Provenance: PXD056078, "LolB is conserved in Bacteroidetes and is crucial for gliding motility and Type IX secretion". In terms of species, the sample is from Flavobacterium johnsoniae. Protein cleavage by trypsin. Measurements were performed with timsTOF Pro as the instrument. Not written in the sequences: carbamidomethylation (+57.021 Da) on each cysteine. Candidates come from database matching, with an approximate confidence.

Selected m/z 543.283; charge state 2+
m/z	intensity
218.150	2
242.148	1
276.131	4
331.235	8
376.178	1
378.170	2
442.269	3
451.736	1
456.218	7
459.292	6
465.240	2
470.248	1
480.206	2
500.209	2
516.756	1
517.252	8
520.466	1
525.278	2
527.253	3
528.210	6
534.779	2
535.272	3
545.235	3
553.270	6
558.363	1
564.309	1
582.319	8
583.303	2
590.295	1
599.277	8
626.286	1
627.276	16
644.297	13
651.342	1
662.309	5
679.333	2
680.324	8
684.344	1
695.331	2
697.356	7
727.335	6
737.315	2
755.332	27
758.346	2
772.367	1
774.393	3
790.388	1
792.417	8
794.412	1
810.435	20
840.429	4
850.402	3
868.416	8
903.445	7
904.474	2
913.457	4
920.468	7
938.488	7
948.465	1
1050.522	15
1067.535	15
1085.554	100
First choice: FQLDVQIAK with an aluminium ion in place of three protons (+23.958 Da) (unlocalised) (prob. 90%)
Protein: Ferritin (SAMN05444388_109126, A0A1M5S586)
Location: 162-170
Protein's organism: Flavobacterium johnsoniae
Assigned peaks:
218.150	y2+
331.235	y3+
459.292	y4+
558.363	y5+
697.356	y6+
810.435	y7+
938.488	y8+
276.131	b2+
528.210	b4+
627.276	b5+
755.332	b6+
868.416	b7+
442.269	y4-NH3+
679.333	y6-H2O+
680.324	y6-NH3+
792.417	y7-H2O+
920.468	y8-H2O+
737.315	b6-H2O+
850.402	b7-H2O+
500.209	a4+
599.277	a5+
727.335	a6+
534.779	prec-NH3++
1085.554	prec+
480.206	QLD[Cation:Al]V internal